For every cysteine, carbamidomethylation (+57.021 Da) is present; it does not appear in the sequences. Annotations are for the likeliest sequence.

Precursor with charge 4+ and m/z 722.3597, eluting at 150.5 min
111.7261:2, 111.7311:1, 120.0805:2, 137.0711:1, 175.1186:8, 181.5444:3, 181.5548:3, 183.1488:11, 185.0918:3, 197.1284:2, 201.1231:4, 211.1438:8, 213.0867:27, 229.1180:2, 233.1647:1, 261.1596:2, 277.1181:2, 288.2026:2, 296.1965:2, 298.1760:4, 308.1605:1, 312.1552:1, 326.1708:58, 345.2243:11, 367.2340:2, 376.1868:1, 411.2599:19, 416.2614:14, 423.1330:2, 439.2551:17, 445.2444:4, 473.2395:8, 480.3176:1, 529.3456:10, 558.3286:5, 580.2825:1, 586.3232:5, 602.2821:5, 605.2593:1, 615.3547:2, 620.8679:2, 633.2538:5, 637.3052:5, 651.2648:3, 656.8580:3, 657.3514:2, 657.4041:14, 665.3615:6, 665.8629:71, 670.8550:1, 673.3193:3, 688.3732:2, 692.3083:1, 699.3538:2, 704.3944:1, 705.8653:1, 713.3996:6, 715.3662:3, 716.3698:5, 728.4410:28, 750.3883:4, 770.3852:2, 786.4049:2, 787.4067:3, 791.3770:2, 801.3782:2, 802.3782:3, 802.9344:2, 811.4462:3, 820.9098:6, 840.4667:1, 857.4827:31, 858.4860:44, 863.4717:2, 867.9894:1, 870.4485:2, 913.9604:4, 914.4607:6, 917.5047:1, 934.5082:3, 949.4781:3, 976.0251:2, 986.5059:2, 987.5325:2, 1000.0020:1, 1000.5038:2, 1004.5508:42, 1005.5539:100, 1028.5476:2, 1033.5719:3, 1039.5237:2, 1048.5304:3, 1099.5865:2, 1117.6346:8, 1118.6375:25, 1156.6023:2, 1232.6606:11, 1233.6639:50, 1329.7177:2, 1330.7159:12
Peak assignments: 175.1186 y1 +R | 705.8653 y10(2+) | 770.3852 y11(2+) +E | 820.9098 y12(2+) +T | 870.4485 y13(2+) +V | 913.9604 y14(2+) +S | 949.4781 y15(2+) +A | 1000.0020 y16(2+) +T | 1048.5304 y17(2+) +P | 699.3538 y17(3+) | 692.3083 b6 | 791.3770 b7 +V | 1039.5237 y17-18(2+) | 120.0805 immonium F | 914.4607 y14(2+) isotope | 1000.5038 y16(2+) isotope
Match: LGVCFDVPTASVTEIQEK[Propionyl]WHDSRR 35%
Precursor neutral mass: 2885.410 Da

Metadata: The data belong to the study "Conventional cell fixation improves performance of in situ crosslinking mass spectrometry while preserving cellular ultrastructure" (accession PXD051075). The study's record names Escherichia coli and Homo sapiens. Protein digestion was performed with trypsin. Instrument = Orbitrap Eclipse; fragmentation = HCD.